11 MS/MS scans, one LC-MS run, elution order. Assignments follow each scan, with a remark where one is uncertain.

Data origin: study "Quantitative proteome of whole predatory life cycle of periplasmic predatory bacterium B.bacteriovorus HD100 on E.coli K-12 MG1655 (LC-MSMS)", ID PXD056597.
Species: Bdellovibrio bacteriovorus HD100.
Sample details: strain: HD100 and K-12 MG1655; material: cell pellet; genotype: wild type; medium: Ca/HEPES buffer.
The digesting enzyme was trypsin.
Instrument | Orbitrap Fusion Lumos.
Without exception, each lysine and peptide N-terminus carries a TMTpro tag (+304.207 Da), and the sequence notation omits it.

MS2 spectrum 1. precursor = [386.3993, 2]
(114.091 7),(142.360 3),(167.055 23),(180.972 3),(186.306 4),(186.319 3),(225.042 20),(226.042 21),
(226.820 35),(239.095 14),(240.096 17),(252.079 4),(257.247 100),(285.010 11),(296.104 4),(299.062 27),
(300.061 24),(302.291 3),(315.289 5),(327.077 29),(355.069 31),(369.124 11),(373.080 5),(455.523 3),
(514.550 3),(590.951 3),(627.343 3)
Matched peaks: none made
Match: none found

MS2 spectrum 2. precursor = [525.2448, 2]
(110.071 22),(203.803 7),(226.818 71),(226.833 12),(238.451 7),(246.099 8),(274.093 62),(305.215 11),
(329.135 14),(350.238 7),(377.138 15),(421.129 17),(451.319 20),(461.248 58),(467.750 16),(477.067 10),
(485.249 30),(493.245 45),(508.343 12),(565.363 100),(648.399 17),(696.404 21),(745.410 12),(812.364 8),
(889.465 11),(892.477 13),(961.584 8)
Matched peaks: none made
Match: no reliable match

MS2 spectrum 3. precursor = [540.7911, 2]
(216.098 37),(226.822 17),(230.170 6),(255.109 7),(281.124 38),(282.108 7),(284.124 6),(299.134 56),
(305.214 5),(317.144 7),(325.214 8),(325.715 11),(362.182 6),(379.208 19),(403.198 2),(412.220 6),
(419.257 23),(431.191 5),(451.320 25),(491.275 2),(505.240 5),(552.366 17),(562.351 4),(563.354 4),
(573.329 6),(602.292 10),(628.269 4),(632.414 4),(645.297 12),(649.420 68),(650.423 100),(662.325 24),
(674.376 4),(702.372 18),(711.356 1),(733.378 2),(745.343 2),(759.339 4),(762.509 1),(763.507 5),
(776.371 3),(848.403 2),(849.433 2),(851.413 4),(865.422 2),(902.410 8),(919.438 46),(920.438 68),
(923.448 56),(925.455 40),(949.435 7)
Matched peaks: none made
Match: none found

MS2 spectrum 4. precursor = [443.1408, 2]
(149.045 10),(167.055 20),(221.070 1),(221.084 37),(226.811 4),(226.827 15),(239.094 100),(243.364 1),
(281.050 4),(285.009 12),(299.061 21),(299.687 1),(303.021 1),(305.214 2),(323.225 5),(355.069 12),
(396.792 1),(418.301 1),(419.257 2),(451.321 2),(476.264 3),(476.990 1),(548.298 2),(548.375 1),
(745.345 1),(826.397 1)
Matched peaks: none made
Match: none found

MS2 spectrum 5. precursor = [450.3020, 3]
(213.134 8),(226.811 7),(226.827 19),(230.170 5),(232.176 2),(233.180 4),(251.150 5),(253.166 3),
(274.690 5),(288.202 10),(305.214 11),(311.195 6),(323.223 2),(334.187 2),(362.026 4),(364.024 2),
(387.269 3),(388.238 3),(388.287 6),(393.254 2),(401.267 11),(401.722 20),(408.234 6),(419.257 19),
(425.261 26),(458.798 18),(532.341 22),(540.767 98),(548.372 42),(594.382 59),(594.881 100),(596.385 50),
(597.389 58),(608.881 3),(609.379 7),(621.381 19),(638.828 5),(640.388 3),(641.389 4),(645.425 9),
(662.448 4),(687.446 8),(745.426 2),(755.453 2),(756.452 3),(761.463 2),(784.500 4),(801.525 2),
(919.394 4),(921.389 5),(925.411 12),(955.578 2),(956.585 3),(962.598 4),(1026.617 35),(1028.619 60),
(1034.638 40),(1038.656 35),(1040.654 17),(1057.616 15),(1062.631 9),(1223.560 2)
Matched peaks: none made
Match: unassigned

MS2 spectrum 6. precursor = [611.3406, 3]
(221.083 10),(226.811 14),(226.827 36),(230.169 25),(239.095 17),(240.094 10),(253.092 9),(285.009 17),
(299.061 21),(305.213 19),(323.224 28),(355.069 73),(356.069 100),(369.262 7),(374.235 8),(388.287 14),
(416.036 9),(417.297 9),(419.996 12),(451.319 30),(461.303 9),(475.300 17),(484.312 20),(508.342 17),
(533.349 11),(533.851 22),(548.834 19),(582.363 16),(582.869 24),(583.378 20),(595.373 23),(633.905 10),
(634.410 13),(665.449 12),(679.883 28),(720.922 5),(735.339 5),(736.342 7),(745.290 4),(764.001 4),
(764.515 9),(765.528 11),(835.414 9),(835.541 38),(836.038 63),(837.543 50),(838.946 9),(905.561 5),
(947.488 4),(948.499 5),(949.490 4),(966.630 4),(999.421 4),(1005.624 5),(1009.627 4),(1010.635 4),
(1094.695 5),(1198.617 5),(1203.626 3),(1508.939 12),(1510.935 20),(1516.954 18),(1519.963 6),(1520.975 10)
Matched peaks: none made
Match: unknown

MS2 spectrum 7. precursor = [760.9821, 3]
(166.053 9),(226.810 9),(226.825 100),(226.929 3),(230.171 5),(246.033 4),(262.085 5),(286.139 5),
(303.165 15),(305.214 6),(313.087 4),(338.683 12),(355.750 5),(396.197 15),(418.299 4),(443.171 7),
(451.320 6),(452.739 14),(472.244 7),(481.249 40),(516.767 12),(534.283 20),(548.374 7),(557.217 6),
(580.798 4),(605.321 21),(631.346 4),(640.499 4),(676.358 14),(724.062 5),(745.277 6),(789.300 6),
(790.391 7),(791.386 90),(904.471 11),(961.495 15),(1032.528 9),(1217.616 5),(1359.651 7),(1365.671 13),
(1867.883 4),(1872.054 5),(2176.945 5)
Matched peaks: none made
Match: no confident match

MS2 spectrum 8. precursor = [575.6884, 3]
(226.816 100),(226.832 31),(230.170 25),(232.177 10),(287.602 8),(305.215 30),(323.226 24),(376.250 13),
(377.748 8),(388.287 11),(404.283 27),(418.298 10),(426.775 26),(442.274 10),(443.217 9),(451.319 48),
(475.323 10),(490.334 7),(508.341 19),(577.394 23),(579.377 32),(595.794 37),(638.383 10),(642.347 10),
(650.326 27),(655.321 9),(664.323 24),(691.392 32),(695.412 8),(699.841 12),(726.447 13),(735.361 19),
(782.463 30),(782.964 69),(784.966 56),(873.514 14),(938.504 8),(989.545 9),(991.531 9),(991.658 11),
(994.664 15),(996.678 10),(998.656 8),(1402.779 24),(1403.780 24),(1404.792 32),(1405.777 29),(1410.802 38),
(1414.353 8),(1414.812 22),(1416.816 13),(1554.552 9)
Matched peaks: 305.215 [whole tag], 426.775 [b2^2+], 451.319 [y1], 490.334 [y2-H2O], 508.341 [y2], 579.377 [y3], 726.447 [y4], 873.514 [y5]
Match: KDFFAGK (confidence 90%)
Mods: only the fixed ones | Chemical formula: C63[13C]21H132N12[15N]6O19 | Calculated mass: 1724.0443 Da | Intensity explained: 17% | Bonds covered: 5 of 6 | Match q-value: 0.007 | Residues whose order the peaks leave open: K1-D2

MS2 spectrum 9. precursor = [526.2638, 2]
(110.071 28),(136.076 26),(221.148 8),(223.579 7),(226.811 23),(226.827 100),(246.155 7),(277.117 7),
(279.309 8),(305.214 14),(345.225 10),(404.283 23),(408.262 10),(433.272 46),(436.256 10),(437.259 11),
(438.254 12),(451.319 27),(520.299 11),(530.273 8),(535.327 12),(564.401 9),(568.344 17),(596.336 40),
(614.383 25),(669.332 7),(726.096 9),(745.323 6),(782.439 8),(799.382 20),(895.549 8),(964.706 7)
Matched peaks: none made
Match: unidentified

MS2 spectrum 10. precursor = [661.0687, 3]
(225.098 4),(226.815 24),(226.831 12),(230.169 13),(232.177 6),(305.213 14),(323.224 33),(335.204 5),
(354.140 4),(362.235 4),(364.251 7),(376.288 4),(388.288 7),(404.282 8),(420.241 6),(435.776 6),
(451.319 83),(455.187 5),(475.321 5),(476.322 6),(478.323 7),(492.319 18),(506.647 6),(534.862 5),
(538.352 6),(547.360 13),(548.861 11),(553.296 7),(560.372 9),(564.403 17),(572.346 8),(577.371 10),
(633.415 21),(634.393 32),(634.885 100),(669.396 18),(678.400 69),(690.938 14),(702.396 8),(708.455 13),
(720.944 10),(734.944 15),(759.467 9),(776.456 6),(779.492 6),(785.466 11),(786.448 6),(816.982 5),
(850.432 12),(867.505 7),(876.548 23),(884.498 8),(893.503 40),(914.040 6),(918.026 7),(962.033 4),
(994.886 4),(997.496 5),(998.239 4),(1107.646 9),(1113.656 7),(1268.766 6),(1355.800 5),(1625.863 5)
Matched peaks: none made
Match: no reliable match

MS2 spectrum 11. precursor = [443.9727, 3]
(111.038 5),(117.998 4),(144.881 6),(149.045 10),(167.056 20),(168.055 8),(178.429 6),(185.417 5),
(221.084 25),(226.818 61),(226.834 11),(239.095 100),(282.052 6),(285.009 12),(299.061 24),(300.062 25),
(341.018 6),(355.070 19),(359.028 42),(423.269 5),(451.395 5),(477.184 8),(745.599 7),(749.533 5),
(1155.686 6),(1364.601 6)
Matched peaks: none made
Match: no confident match